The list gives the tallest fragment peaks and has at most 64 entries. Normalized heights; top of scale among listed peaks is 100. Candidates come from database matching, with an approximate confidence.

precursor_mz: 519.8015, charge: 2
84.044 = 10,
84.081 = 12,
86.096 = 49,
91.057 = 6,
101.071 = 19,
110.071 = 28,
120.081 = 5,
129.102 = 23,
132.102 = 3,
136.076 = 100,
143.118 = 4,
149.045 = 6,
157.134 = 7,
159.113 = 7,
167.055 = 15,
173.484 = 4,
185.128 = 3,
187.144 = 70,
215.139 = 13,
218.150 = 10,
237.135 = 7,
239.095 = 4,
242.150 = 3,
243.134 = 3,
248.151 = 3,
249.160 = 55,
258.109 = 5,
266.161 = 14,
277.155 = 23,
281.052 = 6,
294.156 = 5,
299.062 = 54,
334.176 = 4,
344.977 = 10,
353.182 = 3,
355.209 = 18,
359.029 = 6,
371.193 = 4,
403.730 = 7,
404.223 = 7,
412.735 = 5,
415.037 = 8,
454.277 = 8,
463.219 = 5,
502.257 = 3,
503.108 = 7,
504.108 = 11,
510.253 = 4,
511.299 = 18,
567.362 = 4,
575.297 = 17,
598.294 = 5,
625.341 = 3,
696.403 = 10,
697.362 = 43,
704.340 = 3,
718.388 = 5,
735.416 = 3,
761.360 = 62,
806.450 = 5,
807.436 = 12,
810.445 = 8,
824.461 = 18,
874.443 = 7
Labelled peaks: 218.150: y(2) +KA | 355.209: y(3) +H | 454.277: y(4) +V | 567.362: y(5) +L | 696.403: y(6) +E | 824.461: y(7) +Q | 412.735: y(7)++ | 215.139: b(2) +TL | 806.450: y(7)-H2O | 807.436: y(7)-NH3 | 403.730: y(7)-H2O++ | 404.223: y(7)-NH3++ | 187.144: a(2) | 353.182: internal-LQE-H2O | 371.193: internal-LQE | 84.044: imm E-H2O | 84.081: imm K-NH3 | 86.096: imm L/I | 101.071: imm Q | 110.071: imm H
First choice: TLQELVHKA
Match probability: 0.99
Mods: none
Molecular formula: C46H79N13O14
Calculated monoisotopic mass: 1037.5869 Da
Cleavages seen: 6 of 8
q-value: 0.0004
Taxon: Homo sapiens
Observed mass: 1037.588 Da
Residues the ladder does not order: T1-L2, K8-A9

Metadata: Species sampled: Homo sapiens. Sample conditions: run type: fraction series; strain: SK-N-MC expressing HLA-A*02:01; material: cells; health: Ewing sarcoma; treatment: interferon gamma; dose: 100 IU/mL; time: 24 h; extract: HLA class I peptides (bb7.2 immunoprecipitation); fraction: 7. The peptides went into the measurement without being digested by a protease. These are HCD spectra acquired on Orbitrap Fusion.